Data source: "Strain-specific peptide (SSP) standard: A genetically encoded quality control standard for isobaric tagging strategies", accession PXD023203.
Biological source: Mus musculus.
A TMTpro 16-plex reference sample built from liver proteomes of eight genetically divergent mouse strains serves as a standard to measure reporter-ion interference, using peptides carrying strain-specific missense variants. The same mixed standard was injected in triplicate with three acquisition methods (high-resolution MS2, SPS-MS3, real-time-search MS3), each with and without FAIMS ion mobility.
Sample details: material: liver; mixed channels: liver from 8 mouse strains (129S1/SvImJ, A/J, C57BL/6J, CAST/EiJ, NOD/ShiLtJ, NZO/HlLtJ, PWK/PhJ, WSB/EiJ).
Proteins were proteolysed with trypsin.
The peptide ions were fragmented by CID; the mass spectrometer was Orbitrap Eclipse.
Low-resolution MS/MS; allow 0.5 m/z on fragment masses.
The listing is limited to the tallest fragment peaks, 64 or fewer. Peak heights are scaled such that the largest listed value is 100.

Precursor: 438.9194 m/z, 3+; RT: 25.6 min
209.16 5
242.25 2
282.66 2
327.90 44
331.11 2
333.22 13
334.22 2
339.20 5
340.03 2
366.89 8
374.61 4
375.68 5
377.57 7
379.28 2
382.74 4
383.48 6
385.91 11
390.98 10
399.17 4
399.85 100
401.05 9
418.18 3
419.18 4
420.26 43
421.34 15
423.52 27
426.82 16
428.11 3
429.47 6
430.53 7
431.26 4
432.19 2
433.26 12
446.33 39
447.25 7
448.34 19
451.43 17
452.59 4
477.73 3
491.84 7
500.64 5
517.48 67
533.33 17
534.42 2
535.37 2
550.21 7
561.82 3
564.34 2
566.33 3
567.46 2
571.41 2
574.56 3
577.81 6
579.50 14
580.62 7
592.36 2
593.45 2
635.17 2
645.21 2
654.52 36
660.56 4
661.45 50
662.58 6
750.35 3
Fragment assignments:
mz,ion
327.90,y6^2
333.22,y3
390.98,b4-H2O^2
399.85,b4^2
420.26,b1
421.34,b1 iso1
433.26,precursor-H2O^3
446.33,y4
447.25,y4 iso1
448.34,y8^2
491.84,b6^2
517.48,y5
533.33,b2
534.42,b2 iso1
654.52,y6
661.45,b3
662.58,b3 iso1
Best candidate: (tmtpro)-DIQHAISAR (0.99)
Share of listed intensity explained: 67% | Cleavages seen: 6 of 8 | Species: Mus musculus | Observed mass: 1313.736 Da | Residues whose order the peaks leave open: S7-R9